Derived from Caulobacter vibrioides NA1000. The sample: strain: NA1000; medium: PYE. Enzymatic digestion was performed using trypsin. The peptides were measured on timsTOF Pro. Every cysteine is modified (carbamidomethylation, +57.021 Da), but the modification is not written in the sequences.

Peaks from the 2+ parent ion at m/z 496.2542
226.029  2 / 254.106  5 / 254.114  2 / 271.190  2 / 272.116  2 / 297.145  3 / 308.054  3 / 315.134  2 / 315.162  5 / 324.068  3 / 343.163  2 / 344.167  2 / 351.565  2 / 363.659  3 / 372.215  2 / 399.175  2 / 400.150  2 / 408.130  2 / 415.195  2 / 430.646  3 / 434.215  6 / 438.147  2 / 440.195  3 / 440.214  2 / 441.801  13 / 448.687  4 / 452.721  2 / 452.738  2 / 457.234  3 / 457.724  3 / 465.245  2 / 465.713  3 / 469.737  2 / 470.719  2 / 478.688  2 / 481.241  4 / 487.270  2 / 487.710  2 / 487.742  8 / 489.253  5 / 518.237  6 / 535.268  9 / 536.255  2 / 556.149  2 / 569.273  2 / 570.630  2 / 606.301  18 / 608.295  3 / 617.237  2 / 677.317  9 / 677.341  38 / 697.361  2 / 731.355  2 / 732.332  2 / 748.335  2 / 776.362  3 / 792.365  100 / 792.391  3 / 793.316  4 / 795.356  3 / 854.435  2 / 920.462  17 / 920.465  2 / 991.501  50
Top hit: AKDAATQMR (prob. 99%)
Formula: C39H70N14O14S
Mass error: +2.2 ppm
Explained intensity: 65%
Bond coverage: 6 of 8
Source protein: Acetyl-coenzyme A carboxylase carboxyl transferase subunit alpha (accA, B8H2N7)
Protein's organism: Caulobacter vibrioides
Measured neutral mass: 990.494 Da
Peak annotations: [(434.215, "y3"), (535.268, "y4"), (606.301, "y5"), (677.341, "y6"), (792.365, "y7"), (920.462, "y8"), (315.162, "b3"), (457.234, "b5"), (518.237, "y4-NH3"), (440.214, "b5-NH3"), (487.742, "precursor-NH3++"), (991.501, "precursor")]